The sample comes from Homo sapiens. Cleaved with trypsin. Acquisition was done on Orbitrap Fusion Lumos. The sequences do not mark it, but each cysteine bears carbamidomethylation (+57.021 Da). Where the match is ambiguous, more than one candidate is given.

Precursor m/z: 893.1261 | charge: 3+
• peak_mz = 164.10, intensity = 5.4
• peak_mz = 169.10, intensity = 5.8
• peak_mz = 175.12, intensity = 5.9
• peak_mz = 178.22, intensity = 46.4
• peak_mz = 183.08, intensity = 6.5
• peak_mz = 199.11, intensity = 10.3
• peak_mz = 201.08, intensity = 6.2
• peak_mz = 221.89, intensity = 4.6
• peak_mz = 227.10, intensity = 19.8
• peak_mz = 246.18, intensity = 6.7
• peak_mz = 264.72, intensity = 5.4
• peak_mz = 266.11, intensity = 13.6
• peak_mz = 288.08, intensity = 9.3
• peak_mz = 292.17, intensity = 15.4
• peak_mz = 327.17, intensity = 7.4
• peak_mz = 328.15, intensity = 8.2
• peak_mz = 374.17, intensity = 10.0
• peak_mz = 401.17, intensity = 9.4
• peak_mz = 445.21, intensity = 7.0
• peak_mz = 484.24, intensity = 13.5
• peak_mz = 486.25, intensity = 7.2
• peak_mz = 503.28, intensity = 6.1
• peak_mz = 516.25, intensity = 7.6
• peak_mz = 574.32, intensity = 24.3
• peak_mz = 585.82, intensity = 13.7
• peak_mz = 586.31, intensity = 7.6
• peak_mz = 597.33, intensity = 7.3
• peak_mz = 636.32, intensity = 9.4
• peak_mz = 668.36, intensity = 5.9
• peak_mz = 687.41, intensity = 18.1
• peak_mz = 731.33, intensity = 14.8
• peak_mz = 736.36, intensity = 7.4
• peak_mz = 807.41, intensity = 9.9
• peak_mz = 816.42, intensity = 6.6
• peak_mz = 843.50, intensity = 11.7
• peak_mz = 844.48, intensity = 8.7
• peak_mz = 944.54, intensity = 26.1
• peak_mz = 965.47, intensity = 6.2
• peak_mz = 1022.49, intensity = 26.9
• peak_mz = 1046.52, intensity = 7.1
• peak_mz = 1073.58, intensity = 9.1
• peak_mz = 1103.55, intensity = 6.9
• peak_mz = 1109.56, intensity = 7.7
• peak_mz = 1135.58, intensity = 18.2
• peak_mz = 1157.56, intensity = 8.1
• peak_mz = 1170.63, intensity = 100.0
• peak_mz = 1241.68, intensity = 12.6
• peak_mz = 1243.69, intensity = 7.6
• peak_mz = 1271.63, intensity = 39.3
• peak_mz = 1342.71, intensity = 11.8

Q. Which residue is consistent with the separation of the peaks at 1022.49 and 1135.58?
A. The gap comes to 113.09. The residue that fits is leucine or isoleucine (L/I), residue mass 113.08.

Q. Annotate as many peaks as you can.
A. 246.18: y2; 503.28: y4; 574.32: y5; 687.41: y6; 843.50: y8; 944.54: y9; 1073.58: y10; 1170.63: y11; 585.82: y11++; 1241.68: y12; 1342.71: y13; 292.17: b2; 736.36: b6; 807.41: b7; 965.47: b9; 1022.49: b10; 1135.58: b11; 486.25: y4-NH3; 169.10: int(AP); 183.08: int(EA-H2O); 199.11: int(PE-CO); 201.08: int(EA); 227.10: int(PE); 328.15: int(PET); 374.17: int(PEF); 445.21: int(PEFA); 484.24: int(PETGV); 597.33: int(PETGVI)

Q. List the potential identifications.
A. YKPEFAASAGIEATAPETGVIAQEVK [very high]

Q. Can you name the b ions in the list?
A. b2, b6, b7, b9, b10 and b11.